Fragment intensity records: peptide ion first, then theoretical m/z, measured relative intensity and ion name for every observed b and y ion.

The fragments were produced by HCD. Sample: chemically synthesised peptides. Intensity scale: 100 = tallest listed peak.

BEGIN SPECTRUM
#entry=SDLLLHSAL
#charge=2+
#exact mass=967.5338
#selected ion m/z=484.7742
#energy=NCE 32
Mass, norm. int., Ion
132.102, 52, y1+
203.066, 100, b2+
316.150, 76, b3+
427.230, 92, y4+
540.314, 64, y5+
542.318, 17, b5+
653.398, 68, y6+
766.482, 43, y7+
END SPECTRUM

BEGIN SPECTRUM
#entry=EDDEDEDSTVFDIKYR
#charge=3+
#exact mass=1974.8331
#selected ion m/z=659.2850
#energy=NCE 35
Mass, norm. int., Ion
175.119, 21, y1+
245.077, 73, b2+
290.184, 8, y4++
338.182, 29, y2+
347.698, 5, y5++
360.104, 38, b3+
421.232, 25, y6++
466.277, 36, y3+
470.766, 13, y7++
489.146, 5, b4+
521.290, 10, y8++
564.806, 17, y9++
579.361, 53, y4+
604.173, 5, b5+
622.320, 13, y10++
686.841, 5, y11++
694.388, 49, y5+
744.354, 9, y12++
808.876, 2, y13++
841.457, 100, y6+
866.389, 2, y14++
940.525, 34, y7+
1041.573, 17, y8+
1128.605, 15, y9+
1243.632, 10, y10+
1372.674, 2, y11+
1487.701, 1, y12+
END SPECTRUM

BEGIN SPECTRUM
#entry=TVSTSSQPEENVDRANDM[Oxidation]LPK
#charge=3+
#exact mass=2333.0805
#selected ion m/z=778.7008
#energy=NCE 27
Mass, norm. int., Ion
201.123, 30, b2+
244.166, 19, y2+
288.155, 6, b3+
504.285, 8, y4+
709.341, 4, y12++
822.388, 66, y14++
886.418, 7, y15++
929.934, 21, y16++
960.493, 2, y8+
973.450, 28, y17++
1023.973, 17, y18++
1067.490, 100, y19++
1643.769, 2, y14+
END SPECTRUM

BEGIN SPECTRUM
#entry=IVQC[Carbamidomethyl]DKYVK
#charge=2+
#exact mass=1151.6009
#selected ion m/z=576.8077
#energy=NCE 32
Mass, norm. int., Ion
147.113, 44, y1+
213.160, 50, b2+
246.181, 14, y2+
341.218, 13, b3+
406.702, 2, y6++
409.245, 14, y3+
470.731, 41, y7++
501.249, 2, b4+
503.755, 2, b8++
520.266, 81, y8++
537.340, 24, y4+
616.276, 4, b5+
652.366, 13, y5+
744.371, 5, b6+
812.397, 61, y6+
907.434, 18, b7+
940.456, 100, y7+
1006.503, 11, b8+
1039.524, 27, y8+
END SPECTRUM

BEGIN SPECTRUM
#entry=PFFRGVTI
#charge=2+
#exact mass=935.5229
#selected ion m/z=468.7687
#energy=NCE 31
Mass, norm. int., Ion
132.102, 19, y1+
233.150, 19, y2+
245.128, 14, b2+
303.163, 3, b5++
352.698, 10, b6++
403.221, 7, b7++
545.341, 7, y5+
548.298, 3, b4+
605.319, 9, b5+
692.409, 67, y6+
704.388, 24, b6+
805.436, 13, b7+
839.477, 100, y7+
END SPECTRUM

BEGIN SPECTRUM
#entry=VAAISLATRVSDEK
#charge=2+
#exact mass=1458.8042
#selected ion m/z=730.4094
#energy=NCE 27
Mass, norm. int., Ion
242.150, 33, b3+
276.155, 67, y2+
645.357, 33, y12++
905.469, 33, y8+
1105.585, 100, y10+
1184.663, 100, b12+
END SPECTRUM

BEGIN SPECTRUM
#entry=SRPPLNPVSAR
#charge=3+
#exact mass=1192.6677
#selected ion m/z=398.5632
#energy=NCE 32
Mass, norm. int., Ion
175.119, 27, y1+
219.627, 6, b4++
244.140, 35, b2+
246.156, 7, y2+
265.158, 37, y5++
333.188, 78, y3+
341.193, 72, b3+
381.716, 3, b7++
432.257, 40, y4+
438.246, 1, b4+
475.775, 1, y9++
529.309, 100, y5+
551.330, 54, b5+
643.352, 12, y6+
665.373, 49, b6+
END SPECTRUM

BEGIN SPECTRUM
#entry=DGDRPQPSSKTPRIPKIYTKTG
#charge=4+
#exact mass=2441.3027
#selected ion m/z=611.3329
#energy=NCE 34
Mass, norm. int., Ion
173.056, 10, b2+
177.087, 60, y2+
222.596, 3, b4++
288.083, 3, b3+
305.182, 22, y3+
335.151, 26, b6++
341.692, 4, y6++
383.678, 7, b7++
406.230, 13, y4+
427.194, 4, b8++
444.184, 34, b4+
474.908, 5, b13+++
541.237, 9, b5+
569.293, 20, y5+
585.281, 14, b11++
587.652, 4, b16+++
625.346, 10, b17+++
637.385, 22, y11++
669.295, 100, b6+
682.377, 6, y6+
687.909, 20, y12++
713.383, 7, b19+++
751.956, 9, y13++
756.082, 18, b20+++
795.472, 17, y14++
838.988, 11, y15++
853.380, 10, b8+
880.974, 27, b16++
887.515, 15, y16++
937.516, 8, b17++
940.412, 13, b9+
1019.047, 8, b18++
1068.507, 4, b10+
END SPECTRUM

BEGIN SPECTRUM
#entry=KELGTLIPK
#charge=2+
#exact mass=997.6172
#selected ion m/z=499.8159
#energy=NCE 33
Mass, norm. int., Ion
147.113, 22, y1+
244.166, 100, y2+
258.145, 5, b2+
357.250, 9, y3+
371.229, 7, b3+
428.250, 2, b4+
470.334, 5, y4+
529.298, 5, b5+
628.403, 7, y6+
642.382, 19, b6+
741.487, 11, y7+
755.466, 18, b7+
870.529, 9, y8+
END SPECTRUM

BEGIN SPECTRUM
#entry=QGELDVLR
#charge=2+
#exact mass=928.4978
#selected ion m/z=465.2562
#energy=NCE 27
Mass, norm. int., Ion
175.119, 25, y1+
186.087, 7, b2+
288.203, 39, y2+
308.195, 8, y5++
315.130, 8, b3+
387.271, 59, y3+
502.298, 100, y4+
615.382, 36, y5+
744.425, 14, y6+
801.446, 12, y7+
END SPECTRUM